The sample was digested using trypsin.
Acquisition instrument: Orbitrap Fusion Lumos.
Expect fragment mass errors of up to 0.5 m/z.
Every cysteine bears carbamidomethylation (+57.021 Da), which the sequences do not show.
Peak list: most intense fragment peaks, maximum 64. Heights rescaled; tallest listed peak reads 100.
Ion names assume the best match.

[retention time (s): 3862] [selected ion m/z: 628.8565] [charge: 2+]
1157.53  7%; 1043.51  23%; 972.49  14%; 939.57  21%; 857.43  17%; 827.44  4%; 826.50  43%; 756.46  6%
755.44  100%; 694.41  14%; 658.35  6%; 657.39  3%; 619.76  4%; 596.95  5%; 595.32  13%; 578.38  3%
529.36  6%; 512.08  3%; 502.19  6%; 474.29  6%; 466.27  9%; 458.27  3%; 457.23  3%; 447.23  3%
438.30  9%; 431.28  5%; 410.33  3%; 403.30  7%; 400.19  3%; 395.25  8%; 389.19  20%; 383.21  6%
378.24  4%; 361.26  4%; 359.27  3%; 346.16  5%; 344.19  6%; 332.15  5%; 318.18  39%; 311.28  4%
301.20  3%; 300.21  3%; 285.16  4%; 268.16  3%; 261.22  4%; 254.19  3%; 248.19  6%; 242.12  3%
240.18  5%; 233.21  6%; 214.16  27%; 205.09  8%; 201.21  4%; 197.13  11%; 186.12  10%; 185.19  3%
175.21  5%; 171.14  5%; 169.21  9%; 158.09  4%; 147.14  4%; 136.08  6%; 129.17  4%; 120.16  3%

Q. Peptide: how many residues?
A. Length: 12 residues.

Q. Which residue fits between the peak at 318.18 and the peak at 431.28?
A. The spacing of 113.10 matches leucine or isoleucine (L/I), whose residue mass is 113.08.

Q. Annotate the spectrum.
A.
158.09,y(1)-NH3
171.14,b(2)
175.21,y(1)
300.21,b(3)-H2O
318.18,b(3)
359.27,y(3)
378.24,y(7) 2+
403.30,a(4)
431.28,b(4)
474.29,a(5)
502.19,b(5)
529.36,y(5)
658.35,y(6)
755.44,y(7)
756.46,y(7) isotope
826.50,y(8)
827.44,y(8) isotope
939.57,y(9)

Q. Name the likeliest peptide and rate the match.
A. IGM(ox)IAPEAVALR
Confidence: near certain